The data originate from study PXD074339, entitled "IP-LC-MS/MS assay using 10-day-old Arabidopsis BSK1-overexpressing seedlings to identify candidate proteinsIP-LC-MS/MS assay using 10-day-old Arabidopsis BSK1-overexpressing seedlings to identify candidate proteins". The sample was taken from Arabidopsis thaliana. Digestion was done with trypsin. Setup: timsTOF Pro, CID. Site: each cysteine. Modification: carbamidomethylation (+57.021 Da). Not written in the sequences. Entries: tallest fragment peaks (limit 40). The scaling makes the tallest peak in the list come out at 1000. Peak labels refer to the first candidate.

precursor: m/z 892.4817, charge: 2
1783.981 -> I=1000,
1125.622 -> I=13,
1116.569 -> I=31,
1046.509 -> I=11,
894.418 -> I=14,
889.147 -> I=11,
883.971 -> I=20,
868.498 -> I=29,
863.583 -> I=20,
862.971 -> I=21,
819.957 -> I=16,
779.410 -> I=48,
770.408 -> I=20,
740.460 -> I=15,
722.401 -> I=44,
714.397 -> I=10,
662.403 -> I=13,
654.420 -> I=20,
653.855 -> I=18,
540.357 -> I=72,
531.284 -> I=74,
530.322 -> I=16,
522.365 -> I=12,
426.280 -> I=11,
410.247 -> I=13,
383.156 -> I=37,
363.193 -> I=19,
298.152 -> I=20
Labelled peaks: y(3) +ESK 363.19, y(5) +PA 531.28, y(11) 1116.57, y(15)^2+ 779.41, b(5) 540.36, b(8) +QAE 868.50, y(15)-H2O^2+ 770.41, prec-NH3^2+ 883.97, prec 1783.98
Possible sequences:
1) LLNKAQAEAEGKPAESK, 0.90
Modified residues: none
Chemical formula: C76H130N22O27
Monoisotopic mass: 1782.9476 Da
Error: +0.7 ppm
Matched intensity: 80%
Bond coverage: 6 of 16
Observed mass: 1782.949 Da